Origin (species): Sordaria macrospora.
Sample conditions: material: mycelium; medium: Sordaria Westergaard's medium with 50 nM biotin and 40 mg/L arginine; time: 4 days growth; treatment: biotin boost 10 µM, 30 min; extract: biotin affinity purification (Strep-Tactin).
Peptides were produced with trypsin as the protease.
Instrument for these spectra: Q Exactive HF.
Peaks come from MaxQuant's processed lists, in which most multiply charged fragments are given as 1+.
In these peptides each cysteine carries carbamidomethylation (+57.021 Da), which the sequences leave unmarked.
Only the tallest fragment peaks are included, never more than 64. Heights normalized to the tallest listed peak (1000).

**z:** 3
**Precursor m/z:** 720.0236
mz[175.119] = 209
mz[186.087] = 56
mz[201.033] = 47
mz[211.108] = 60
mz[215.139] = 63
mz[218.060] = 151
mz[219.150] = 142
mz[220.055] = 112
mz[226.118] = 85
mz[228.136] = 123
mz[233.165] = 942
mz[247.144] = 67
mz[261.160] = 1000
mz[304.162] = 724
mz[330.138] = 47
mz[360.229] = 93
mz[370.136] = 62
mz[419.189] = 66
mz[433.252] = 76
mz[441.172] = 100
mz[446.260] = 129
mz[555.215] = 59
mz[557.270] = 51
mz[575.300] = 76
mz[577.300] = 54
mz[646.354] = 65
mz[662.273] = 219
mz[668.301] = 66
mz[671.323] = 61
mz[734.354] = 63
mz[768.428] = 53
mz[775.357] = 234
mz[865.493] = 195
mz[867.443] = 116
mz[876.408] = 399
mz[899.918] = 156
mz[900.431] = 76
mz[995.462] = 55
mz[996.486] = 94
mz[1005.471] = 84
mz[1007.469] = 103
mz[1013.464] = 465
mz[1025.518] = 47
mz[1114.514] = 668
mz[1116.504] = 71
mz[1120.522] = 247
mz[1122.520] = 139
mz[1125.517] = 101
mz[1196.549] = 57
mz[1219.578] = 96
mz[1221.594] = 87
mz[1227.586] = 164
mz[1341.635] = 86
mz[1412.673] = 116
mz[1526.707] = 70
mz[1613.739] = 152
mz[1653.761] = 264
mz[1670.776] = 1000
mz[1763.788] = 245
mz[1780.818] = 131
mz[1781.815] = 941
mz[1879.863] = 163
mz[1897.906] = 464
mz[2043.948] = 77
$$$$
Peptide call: IFVQGSNANITHTINEDER
Confidence: 99%
Modified residues: none; Calculated monoisotopic mass: 2157.0451 Da; Error: +1.8 ppm; Intensity explained: 74%; From protein: Fimbrin (SMACR_06170, A0A8S8ZRL9); Order taken from the database: I1-F2, N15-E16
What each peak is: 175.119 y1, 304.162 y2, 419.189 y3, 662.273 y5, 775.357 y6, 876.408 y7, 1013.464 y8, 1114.514 y9, 1227.586 y10, 1341.635 y11, 671.323 y11^2, 1412.673 y12, 1526.707 y13, 1613.739 y14, 1670.776 y15, 899.918 y16^2, 1897.906 y17, 261.160 b2, 360.229 b3, 995.462 y8-H2O, 1653.761 y15-NH3, 1780.818 y16-H2O, 1781.815 y16-NH3, 1879.863 y17-H2O, 233.165 a2, 186.087 internal-QG, 215.139 internal-IT, 219.150 internal-FV-CO, 228.136 internal-VQ, 247.144 internal-FV